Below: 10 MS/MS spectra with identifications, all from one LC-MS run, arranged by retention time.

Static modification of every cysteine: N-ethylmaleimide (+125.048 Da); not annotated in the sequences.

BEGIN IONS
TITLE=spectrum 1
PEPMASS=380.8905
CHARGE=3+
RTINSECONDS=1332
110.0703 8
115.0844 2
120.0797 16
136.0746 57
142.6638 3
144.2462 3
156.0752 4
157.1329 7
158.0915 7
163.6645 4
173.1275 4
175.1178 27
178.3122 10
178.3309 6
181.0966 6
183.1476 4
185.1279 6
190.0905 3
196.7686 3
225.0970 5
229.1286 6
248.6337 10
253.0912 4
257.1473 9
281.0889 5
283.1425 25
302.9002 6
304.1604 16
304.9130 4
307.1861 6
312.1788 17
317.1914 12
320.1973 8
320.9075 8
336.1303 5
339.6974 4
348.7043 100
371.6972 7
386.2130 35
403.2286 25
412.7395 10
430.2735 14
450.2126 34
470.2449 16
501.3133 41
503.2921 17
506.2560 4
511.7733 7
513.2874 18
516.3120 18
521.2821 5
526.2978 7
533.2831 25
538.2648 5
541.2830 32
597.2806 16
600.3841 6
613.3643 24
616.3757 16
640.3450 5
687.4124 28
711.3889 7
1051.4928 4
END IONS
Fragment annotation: 175.1178 (y1 +R) | 317.1914 (y3 +AA) | 430.2735 (y4 +L) | 501.3133 (y5 +A) | 600.3841 (y6 +V) | 470.2449 (b4) | 541.2830 (b5 +A) | 640.3450 (b6 +V) | 711.3889 (b7 +A) | 412.7395 (b8 2+ +L) | 158.0915 (y1-NH3) | 229.1286 (y2-NH3) | 513.2874 (a5)
Candidate peptides:
#1 ARQNAVALAAR	99%
Modified residues: none
Molecular formula: C47H85N19O14
Theoretical neutral mass: 1139.6523 Da

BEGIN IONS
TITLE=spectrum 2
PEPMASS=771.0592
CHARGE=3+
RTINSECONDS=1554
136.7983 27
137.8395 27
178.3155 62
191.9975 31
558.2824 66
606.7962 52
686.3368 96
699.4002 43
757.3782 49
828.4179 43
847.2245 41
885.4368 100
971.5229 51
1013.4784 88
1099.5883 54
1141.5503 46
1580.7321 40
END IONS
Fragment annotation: 971.5229 (y8) | 1099.5883 (y9 +Q) | 558.2824 (b5) | 686.3368 (b6 +Q) | 757.3782 (b7 +A) | 885.4368 (b8 +Q) | 1013.4784 (b9 +Q) | 1141.5503 (b10 +Q) | 606.7962 (b11 2+ +A)
Candidate peptides:
#1 RAQMAQAQQQAQQQQQQALK	90%
Modified residues: none
Molecular formula: C93H159N35O32S
Theoretical neutral mass: 2310.1611 Da

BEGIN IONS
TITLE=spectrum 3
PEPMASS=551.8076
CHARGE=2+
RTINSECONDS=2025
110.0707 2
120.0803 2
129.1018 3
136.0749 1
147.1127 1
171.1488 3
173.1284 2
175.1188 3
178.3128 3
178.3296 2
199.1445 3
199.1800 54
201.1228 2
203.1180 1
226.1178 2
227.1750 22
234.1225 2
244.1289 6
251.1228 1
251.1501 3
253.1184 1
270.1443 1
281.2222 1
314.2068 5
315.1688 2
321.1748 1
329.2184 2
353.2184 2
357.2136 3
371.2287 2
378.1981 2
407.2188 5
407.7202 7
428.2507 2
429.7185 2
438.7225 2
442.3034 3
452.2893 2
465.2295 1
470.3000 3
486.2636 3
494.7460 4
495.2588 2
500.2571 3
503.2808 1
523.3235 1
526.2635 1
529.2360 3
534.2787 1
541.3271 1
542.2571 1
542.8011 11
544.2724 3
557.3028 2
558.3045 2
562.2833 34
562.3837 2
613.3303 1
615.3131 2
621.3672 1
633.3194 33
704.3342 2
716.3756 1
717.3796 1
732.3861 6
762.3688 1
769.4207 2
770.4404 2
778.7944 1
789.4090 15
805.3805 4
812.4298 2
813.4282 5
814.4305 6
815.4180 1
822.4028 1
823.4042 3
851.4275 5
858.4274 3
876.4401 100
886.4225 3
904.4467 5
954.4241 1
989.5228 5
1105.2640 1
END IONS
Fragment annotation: 147.1127 (y1 +K) | 321.1748 (y3 +SS) | 378.1981 (y4 +G) | 465.2295 (y5 +S) | 562.2833 (y6 +P) | 633.3194 (y7 +A) | 732.3861 (y8 +V) | 789.4090 (y9 +G) | 876.4401 (y10 +S) | 438.7225 (y10 2+) | 989.5228 (y11 +L) | 227.1750 (b2 +LL) | 314.2068 (b3 +S) | 371.2287 (b4 +G) | 470.3000 (b5 +V) | 129.1018 (y1-H2O) | 544.2724 (y6-H2O) | 615.3131 (y7-H2O) | 858.4274 (y10-H2O) | 429.7185 (y10-H2O 2+) | 486.2636 (y11-H2O 2+) | 353.2184 (b4-H2O) | 452.2893 (b5-H2O) | 523.3235 (b6-H2O) | 199.1800 (a2) | 442.3034 (a5) | 542.8011 (p-H2O 2+) | 173.1284 (int. LS-CO) | 201.1228 (int. LS) | 226.1178 (int. SGV-H2O) | 244.1289 (int. SGV) | 357.2136 (int. LSGV)
Candidate peptides:
#1 LLSGVAPSGSSK	99%
Modified residues: none
Molecular formula: C47H83N13O17
Theoretical neutral mass: 1101.6030 Da

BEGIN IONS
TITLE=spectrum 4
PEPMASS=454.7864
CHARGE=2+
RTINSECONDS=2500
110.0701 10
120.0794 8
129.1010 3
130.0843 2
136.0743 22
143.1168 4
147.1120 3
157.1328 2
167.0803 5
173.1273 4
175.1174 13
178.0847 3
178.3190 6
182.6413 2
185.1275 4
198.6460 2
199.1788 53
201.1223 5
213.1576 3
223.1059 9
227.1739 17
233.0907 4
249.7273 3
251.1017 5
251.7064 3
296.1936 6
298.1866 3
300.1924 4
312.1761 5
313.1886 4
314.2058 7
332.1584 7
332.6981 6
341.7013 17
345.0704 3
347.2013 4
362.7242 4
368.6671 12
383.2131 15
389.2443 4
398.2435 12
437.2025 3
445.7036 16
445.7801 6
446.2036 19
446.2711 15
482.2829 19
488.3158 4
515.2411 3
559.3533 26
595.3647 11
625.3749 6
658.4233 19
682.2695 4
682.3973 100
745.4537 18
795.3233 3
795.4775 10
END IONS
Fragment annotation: 175.1174 (y1 +R) | 312.1761 (y2 +H) | 383.2131 (y3 +A) | 482.2829 (y4 +V) | 595.3647 (y5 +L) | 298.1866 (y5 2+) | 682.3973 (y6 +S) | 341.7013 (y6 2+) | 795.4775 (y7 +L) | 398.2435 (y7 2+) | 227.1739 (b2 +LL) | 314.2058 (b3 +S) | 332.6981 (y6-H2O 2+) | 296.1936 (b3-H2O) | 199.1788 (a2) | 445.7801 (p-H2O 2+) | 446.2711 (p-NH3 2+) | 173.1273 (int. LS-CO) | 201.1223 (int. LS) | 213.1576 (int. LV) | 300.1924 (int. SLV) | 110.0701 (Imm-H)
Candidate peptides:
#1 LLSLVAHR	99%
Modified residues: none
Molecular formula: C41H73N13O10
Theoretical neutral mass: 907.5603 Da
Probably co-isolated: YSVLVTAR (2+, m/z 454.76): 251.1017 (b2) | 347.2013 (y3) | 559.3533 (y5) | 658.4233 (y6) | 745.4537 (y7)

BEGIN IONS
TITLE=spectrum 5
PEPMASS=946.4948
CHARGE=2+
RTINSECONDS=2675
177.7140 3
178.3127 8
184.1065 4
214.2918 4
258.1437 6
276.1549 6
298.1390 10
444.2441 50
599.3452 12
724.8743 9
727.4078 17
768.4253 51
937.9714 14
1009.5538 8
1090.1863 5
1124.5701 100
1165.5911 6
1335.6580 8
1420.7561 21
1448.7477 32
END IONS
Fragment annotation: 276.1549 (y2 +EK) | 444.2441 (y4 +PA) | 768.4253 (y7 +PNL) | 1165.5911 (y11) | 599.3452 (b5) | 727.4078 (b6 +Q) | 1009.5538 (b9 +PNA) | 1124.5701 (b10 +D) | 1335.6580 (b12 +PN) | 1448.7477 (b13 +L) | 724.8743 (b13 2+) | 258.1437 (y2-H2O) | 1420.7561 (a13) | 937.9714 (p-NH3 2+) | 298.1390 (int. PAE)
Candidate peptides:
#1 RISIEQPNADPNLPAEK	90%
Modified residues: none
Molecular formula: C81H134N24O28
Theoretical neutral mass: 1890.9799 Da

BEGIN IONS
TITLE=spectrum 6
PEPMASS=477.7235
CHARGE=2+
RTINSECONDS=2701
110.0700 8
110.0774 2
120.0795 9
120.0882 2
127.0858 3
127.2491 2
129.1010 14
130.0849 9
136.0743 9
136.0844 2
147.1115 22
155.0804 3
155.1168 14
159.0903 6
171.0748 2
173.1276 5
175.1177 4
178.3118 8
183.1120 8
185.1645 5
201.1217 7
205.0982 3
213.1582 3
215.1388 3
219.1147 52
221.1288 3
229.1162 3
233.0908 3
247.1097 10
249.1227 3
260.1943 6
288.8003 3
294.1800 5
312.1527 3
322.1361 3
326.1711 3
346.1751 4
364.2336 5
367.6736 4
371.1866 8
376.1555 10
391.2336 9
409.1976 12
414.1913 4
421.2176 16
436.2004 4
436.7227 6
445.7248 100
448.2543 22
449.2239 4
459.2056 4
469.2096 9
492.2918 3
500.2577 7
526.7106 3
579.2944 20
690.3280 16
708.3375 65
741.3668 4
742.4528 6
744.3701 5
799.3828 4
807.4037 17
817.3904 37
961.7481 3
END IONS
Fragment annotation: 147.1115 (y1 +K) | 294.1800 (y2 +F) | 391.2336 (y3 +P) | 448.2543 (y4 +G) | 579.2944 (y5 +M) | 708.3375 (y6 +E) | 807.4037 (y7 +V) | 247.1097 (b2 +M(+15.99)V) | 376.1555 (b3 +E) | 129.1010 (y1-H2O) | 130.0849 (y1-NH3) | 690.3280 (y6-H2O) | 183.1120 (b2-CH4SO) | 312.1527 (b3-CH4SO) | 219.1147 (a2) | 445.7248 (p-CH4SO 2+) | 469.2096 (p-NH3 2+) | 127.0858 (int. GP-CO) | 155.0804 (int. GP) | 201.1217 (int. VE-CO) | 229.1162 (int. VE) | 120.0795 (Imm-F)
Candidate peptides:
#1 M(+15.99)VEMGPFK	99%
Modified residues: oxidation on M1
Molecular formula: C42H67N9O12S2
Theoretical neutral mass: 953.4351 Da

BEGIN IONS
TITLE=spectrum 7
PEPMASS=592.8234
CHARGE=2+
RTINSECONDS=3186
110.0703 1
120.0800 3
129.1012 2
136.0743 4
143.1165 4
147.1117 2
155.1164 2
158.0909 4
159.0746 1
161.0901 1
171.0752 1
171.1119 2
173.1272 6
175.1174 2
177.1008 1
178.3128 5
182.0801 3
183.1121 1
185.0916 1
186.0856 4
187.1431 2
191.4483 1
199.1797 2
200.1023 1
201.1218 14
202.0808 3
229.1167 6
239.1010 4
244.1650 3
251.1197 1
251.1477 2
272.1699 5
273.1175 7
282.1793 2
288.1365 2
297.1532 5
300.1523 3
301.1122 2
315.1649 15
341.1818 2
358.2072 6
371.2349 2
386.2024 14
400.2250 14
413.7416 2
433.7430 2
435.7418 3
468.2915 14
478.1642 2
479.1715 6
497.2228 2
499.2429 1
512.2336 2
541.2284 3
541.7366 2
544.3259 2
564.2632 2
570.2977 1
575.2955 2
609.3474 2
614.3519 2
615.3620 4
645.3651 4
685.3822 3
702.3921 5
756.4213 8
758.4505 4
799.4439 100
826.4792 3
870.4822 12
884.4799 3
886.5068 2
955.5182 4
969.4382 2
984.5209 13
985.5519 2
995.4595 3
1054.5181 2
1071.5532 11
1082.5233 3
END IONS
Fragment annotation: 175.1174 (y1 +R) | 272.1699 (y2 +P) | 371.2349 (y3 +V) | 468.2915 (y4 +P) | 615.3620 (y5 +F) | 702.3921 (y6 +S) | 799.4439 (y7 +P) | 400.2250 (y7 2+) | 870.4822 (y8 +A) | 435.7418 (y8 2+) | 984.5209 (y9 +N) | 1071.5532 (y10 +S) | 201.1218 (b2 +IS) | 315.1649 (b3 +N) | 386.2024 (b4 +A) | 158.0909 (y1-NH3) | 1054.5181 (y10-NH3) | 183.1121 (b2-H2O) | 297.1532 (b3-H2O) | 173.1272 (a2) | 358.2072 (a4) | 185.0916 (int. PS) | 186.0856 (int. NA) | 202.0808 (int. SN) | 273.1175 (int. SNA) | 120.0800 (Imm-F)
Candidate peptides:
#1 ISNAPSFPVPR	99%
Modified residues: none
Molecular formula: C54H85N15O15
Theoretical neutral mass: 1183.6350 Da

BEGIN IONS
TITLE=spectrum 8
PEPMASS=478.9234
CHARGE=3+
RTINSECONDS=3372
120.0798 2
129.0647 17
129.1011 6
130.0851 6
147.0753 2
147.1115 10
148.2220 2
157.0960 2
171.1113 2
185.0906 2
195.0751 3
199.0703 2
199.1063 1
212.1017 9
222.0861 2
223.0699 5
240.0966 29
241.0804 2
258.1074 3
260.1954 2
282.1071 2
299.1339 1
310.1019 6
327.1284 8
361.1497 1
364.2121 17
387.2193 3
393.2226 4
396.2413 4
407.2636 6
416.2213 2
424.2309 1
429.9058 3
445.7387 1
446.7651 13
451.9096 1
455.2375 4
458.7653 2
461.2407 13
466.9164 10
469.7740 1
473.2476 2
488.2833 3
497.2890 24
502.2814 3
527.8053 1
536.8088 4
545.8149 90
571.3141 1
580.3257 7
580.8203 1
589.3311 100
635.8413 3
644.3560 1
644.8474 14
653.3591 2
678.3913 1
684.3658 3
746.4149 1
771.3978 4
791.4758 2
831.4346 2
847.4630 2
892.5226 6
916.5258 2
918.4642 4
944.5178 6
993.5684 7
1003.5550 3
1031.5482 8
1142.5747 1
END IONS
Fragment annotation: 147.1115 (y1 +K) | 260.1954 (y2 +L) | 407.2636 (y3 +F) | 678.3913 (y5 +RD) | 791.4758 (y6 +L) | 396.2413 (y6 2+) | 892.5226 (y7 +T) | 446.7651 (y7 2+) | 993.5684 (y8 +T) | 497.2890 (y8 2+) | 545.8149 (y9 2+ +P) | 364.2121 (y9 3+) | 589.3311 (y10 2+ +S) | 393.2226 (y10 3+) | 653.3591 (y11 2+ +Q) | 258.1074 (b2 +EQ) | 129.1011 (y1-H2O) | 130.0851 (y1-NH3) | 488.2833 (y8-H2O 2+) | 536.8088 (y9-H2O 2+) | 580.3257 (y10-H2O 2+) | 580.8203 (y10-NH3 2+) | 644.3560 (y11-H2O 2+) | 644.8474 (y11-NH3 2+) | 240.0966 (b2-H2O) | 241.0804 (b2-NH3) | 327.1284 (b3-H2O) | 473.2476 (p-NH3 3+) | 157.0960 (int. SP-CO) | 171.1113 (int. PT-CO) | 185.0906 (int. SP) | 199.1063 (int. PT) | 684.3658 (int. PTTLRD) | 120.0798 (Imm-F)
Candidate peptides:
#1 EQSPTTLRDFLK	99%
Modified residues: none
Molecular formula: C63H103N17O21
Theoretical neutral mass: 1433.7514 Da

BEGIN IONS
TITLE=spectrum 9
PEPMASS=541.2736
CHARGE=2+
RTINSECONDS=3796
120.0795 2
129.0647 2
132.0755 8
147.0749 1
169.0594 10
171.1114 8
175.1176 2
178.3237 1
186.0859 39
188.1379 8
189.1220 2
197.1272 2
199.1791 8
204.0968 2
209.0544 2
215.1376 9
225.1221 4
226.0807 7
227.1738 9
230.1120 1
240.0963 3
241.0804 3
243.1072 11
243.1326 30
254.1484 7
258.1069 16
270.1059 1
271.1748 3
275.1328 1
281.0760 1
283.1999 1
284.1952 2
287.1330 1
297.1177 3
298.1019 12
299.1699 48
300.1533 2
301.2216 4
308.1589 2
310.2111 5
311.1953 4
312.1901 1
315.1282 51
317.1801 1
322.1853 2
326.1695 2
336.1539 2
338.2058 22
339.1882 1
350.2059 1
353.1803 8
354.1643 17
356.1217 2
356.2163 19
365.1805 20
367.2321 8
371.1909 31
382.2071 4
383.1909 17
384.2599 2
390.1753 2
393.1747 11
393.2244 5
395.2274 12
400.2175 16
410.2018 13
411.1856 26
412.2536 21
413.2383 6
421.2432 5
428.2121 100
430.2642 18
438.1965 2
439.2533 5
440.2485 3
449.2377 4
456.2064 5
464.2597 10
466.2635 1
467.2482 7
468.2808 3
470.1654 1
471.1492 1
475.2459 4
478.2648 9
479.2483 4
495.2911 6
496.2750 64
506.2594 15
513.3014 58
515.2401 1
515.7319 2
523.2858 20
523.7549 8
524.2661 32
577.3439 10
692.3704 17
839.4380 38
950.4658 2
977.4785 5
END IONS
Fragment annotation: 175.1176 (y1 +R) | 322.1853 (y2 +F) | 393.2244 (y3 +A) | 464.2597 (y4 +A) | 577.3439 (y5 +L) | 692.3704 (y6 +D) | 839.4380 (y7 +F) | 243.1072 (b2 +NQ) | 390.1753 (b3 +F) | 950.4658 (y8-NH3) | 475.2459 (y8-H2O 2+) | 226.0807 (b2-NH3) | 120.0795 (Imm-F)
Candidate peptides:
#1 NQFDLAAFR	90%
Modified residues: none
Molecular formula: C49H72N14O14
Theoretical neutral mass: 1080.5352 Da

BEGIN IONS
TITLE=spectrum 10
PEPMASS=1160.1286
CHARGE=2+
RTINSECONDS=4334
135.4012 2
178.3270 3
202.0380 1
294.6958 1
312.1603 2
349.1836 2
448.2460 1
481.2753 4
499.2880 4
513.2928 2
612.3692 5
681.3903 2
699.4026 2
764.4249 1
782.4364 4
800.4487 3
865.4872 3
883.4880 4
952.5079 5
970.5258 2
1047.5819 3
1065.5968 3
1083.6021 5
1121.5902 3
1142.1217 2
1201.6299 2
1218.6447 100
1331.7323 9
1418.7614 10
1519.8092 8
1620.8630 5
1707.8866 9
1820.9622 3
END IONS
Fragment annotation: 349.1836 (y3 +SSR) | 448.2460 (y4 +V) | 1121.5902 (y10) | 1218.6447 (y11 +P) | 1331.7323 (y12 +L) | 1418.7614 (y13 +S) | 1519.8092 (y14 +T) | 1620.8630 (y15 +T) | 1707.8866 (y16 +S) | 1820.9622 (y17 +L) | 499.2880 (b5) | 612.3692 (b6 +L) | 699.4026 (b7 +S) | 800.4487 (b8 +T) | 1201.6299 (y11-NH3) | 481.2753 (b5-H2O) | 681.3903 (b7-H2O) | 782.4364 (b8-H2O) | 883.4880 (b9-H2O) | 970.5258 (b10-H2O) | 1083.6021 (b11-H2O)
Candidate peptides:
#1 VIQSALSTTSLPPAYIQTVSSR	90%
Modified residues: none
Molecular formula: C102H171N27O34
Theoretical neutral mass: 2318.2482 Da

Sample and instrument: The study covers Yarrowia lipolytica and Rhodotorula toruloides. Sample conditions: strain: IFO0880; material: cells; method: label-free data-dependent acquisition, Orbitrap Fusion Lumos. The protease here was trypsin. Fragmentation mode: HCD.